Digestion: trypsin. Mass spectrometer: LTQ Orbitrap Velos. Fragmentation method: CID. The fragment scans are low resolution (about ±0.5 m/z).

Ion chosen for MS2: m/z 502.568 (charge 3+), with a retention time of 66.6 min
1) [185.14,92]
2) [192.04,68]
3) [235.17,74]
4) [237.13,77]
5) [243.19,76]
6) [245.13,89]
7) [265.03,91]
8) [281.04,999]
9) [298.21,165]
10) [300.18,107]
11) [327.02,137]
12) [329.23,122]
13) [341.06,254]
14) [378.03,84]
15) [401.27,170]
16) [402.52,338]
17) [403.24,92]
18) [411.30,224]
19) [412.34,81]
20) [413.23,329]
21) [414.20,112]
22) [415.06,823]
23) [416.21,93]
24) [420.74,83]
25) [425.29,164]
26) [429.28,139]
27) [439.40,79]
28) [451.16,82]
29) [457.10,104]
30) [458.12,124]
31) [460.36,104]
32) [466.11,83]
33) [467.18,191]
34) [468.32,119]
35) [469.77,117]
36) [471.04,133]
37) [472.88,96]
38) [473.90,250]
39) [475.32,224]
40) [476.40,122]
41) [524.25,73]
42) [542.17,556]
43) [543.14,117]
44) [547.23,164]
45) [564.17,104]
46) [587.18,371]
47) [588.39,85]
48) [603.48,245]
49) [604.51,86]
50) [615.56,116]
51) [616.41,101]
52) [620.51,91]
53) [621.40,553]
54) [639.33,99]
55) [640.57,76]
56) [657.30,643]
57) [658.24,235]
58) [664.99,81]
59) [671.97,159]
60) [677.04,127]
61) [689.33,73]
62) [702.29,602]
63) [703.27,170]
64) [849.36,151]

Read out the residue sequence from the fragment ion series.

Neutral mass 1504.682 Da (precursor m/z 502.568, 3+).

y series read C-terminus first; origin at water plus a proton (19.018):
y? 185.14: +166.12 = a stretch of undetermined residues
y? 298.21: +113.07 = L/I
y? 413.23: +115.02 = D
y? 542.17: +128.94 = E
y? 657.30: +115.13 = D
What remains between the final y ion and the whole peptide (MH+)? 848.39 = a stretch of undetermined residues

b ions in order from the N-terminus, measured from a proton (1.007):
b2 300.18: +299.17 = a gap consistent with L/I + W
b3 401.27: +101.09 = T
b? 587.18: +185.91 = a gap consistent with W, or A + D, or E + G, or S + V
b? 702.29: +115.11 = D
b? 849.36: +147.07 = F

Combined: <299.17>T<185.91>DFDEDL<166.12>. These steps give only the mass of each gap. L stands for leucine or isoleucine, which have the same mass.

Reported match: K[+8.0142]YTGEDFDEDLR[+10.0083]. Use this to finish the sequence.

299.17 Da is K[+8.0142]Y, whose residues add up to 299.172.
185.91 Da is GE, whose residues add up to 186.064.
166.12 Da is R[+10.0083], whose residues add up to 166.109.
Total: 1504.680 Da calculated, 1504.682 Da from the precursor.

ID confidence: high
Assignments: y1 185.14; y2 298.21; y3 413.23; y4 542.17; y5 657.30; y6++ 402.52; y7++ 460.36; b2 300.18; b3 401.27; b5 587.18; b6 702.29; b7 849.36; b7++ 425.29; b9++ 547.23; y4-H2O 524.25; y5-H2O 639.33; y3 iso1 414.20; y4 iso1 543.14; y5 iso1 658.24; b6 iso1 703.27